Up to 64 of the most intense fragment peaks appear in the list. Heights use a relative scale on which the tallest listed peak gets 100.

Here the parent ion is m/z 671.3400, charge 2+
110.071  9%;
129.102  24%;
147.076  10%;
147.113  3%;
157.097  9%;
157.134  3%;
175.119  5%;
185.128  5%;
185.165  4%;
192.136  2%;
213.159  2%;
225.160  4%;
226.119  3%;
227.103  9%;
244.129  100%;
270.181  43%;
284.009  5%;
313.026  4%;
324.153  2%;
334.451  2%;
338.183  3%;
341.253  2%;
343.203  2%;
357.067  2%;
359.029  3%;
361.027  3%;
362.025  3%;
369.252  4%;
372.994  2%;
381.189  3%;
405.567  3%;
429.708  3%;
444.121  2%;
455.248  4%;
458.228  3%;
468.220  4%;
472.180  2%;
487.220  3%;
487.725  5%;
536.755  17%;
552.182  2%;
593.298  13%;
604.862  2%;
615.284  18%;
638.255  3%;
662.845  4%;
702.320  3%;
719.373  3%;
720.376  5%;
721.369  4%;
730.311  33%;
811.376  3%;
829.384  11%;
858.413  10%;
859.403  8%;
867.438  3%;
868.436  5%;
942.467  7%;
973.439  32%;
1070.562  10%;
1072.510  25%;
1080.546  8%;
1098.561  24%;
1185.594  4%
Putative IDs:
1) GVIVDKDFSHPQ (99%)
PTMs: none; Elemental formula: C60H92N16O19; Theoretical neutral mass: 1340.6725 Da; Precursor mass error: -5.2 ppm; Share of listed intensity explained: 76%; Bonds covered: 10 of 11; Protein match: T-complex protein 1 subunit epsilon (CCT5, P48643); Residues: 227-238; Protein's organism: Homo sapiens; Order taken from the database: G1-V2
Annotated peaks: 147.076 y1+, 244.129 y2+, 381.189 y3+, 468.220 y4+, 615.284 y5+, 730.311 y6+, 858.413 y7+, 429.708 y7++, 973.439 y8+, 487.220 y8++, 1072.510 y9+, 536.755 y9++, 1185.594 y10+, 593.298 y10++, 157.097 b2+, 270.181 b3+, 369.252 b4+, 1098.561 b10+, 226.119 y2-H2O+, 227.103 y2-NH3+, 1080.546 b10-H2O+, 129.102 a2+, 341.253 a4+, 1070.562 a10+, 185.165 internal VI-CO, 213.159 internal VI, 110.071 H immonium

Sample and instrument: The origin of the sample is Homo sapiens. Fragmented by HCD.